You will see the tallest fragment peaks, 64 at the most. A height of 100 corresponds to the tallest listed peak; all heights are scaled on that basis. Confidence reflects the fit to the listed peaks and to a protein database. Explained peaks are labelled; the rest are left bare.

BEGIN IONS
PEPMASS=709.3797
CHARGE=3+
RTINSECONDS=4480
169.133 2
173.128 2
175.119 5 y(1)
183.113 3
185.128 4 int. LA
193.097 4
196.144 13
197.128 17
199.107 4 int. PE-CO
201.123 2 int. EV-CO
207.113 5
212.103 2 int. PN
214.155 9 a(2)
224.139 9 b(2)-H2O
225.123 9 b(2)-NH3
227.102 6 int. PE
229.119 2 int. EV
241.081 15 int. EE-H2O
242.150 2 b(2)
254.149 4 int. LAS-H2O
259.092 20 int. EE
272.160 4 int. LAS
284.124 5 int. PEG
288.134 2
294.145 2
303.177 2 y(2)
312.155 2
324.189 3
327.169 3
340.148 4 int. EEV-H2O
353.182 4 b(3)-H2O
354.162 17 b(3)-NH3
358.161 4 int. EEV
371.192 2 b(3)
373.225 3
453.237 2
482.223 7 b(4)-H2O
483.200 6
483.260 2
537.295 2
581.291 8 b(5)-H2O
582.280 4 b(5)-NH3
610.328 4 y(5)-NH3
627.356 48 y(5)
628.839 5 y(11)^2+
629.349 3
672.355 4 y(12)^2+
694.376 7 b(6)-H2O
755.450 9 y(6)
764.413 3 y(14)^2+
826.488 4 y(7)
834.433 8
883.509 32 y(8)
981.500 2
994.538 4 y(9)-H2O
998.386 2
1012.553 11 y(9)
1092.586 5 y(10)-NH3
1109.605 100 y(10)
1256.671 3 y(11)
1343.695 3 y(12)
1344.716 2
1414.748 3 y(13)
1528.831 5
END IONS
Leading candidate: QLEEVLASFPEGAKPNLQR [near certain, 99%]
Explained intensity: 81%
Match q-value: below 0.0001
Taxon: Priestia megaterium
Precursor neutral mass: 2125.117 Da

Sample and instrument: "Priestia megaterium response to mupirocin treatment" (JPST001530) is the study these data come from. Organism of origin: Priestia megaterium NBRC 15308 = ATCC 14581. Sample conditions: strain: NBRC 15308 (ATCC 14581). The digestion used trypsin. The mass spectrometer used for acquisition was Q Exactive.